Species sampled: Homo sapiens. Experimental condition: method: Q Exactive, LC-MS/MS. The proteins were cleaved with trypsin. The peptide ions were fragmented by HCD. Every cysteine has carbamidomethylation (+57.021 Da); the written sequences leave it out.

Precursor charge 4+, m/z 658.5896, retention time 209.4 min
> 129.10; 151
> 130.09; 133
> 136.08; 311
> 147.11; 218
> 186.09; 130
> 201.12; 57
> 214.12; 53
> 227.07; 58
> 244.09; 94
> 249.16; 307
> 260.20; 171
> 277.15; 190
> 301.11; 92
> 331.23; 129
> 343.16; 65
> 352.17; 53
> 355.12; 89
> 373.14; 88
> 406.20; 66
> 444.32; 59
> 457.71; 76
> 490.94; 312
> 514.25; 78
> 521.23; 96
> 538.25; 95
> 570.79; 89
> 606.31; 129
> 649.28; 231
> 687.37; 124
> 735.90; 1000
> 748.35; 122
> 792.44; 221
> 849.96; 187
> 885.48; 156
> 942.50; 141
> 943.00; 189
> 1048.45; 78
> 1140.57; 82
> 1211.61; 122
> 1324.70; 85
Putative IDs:
* YLEDQVNADLPCEIEREILALK - 99%
Mods: only the fixed ones | Theoretical neutral mass: 2630.3262 Da | Error: +1.2 ppm | Explained intensity: 85% | Bonds covered: 14 of 21 | Source protein: Phosphoenolpyruvate carboxykinase, cytosolic [GTP] (PCK1, P35558) | Residues: 595-616 | Taxon: Homo sapiens | Precursor neutral mass: 2630.329 Da | Residues the ladder does not order: Y1-L2, C12-I18
Explained peaks: y(12)++ at 735.90; y(12)+++ at 490.94; imm. Y at 136.08; a(2)+ at 249.16; b(5)+ at 649.28; y(13)++ at 792.44; y(1)+ at 147.11; b(2)+ at 277.15; y(16)++ iso1 at 943.00; y(14)++ at 849.96; y(2)+ at 260.20; y(15)++ at 885.48; y(1)-H2O+ at 129.10; y(16)++ at 942.50; y(1)-NH3+ at 130.09; internal NA at 186.09; y(3)+ at 331.23; y(11)++ at 687.37; b(6)+ at 748.35; b(4)+ at 521.23; internal DQ at 244.09; internal NAD at 301.11; internal EDQ-H2O at 355.12; internal EDQ at 373.14; b(9)+ at 1048.45; b(3)+ at 406.20; internal DQV at 343.16; y(4)+ at 444.32; internal VN at 214.12